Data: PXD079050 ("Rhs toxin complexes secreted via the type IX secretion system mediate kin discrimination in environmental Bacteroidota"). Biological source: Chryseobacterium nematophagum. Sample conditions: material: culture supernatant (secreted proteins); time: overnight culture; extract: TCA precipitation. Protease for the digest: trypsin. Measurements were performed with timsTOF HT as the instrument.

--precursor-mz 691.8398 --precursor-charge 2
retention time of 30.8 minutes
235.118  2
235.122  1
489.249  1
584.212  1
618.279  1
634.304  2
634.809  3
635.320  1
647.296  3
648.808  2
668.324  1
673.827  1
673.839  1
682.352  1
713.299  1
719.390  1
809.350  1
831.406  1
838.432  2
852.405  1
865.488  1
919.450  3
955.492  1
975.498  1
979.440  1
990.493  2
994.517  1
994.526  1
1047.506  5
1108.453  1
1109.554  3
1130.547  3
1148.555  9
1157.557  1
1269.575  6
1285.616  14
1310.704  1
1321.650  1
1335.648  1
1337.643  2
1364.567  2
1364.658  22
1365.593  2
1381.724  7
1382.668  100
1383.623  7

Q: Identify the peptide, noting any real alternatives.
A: PHTGASTLEAQDR - confident

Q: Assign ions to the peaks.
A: 235.118 -> b2 | 489.249 -> y4 | 618.279 -> y5 | 634.304 -> b7-H2O | 634.809 -> y12-NH3++ | 919.450 -> y8 | 990.493 -> y9 | 1047.506 -> y10 | 1130.547 -> y11-H2O | 1148.555 -> y11 | 1285.616 -> y12 | 1382.668 -> p

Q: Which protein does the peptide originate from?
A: 3-phosphoglycerate dehydrogenase (D1632_09050, A0A3M7LE32), residues 291 to 303; the same sequence is also encoded elsewhere (other genes: 1).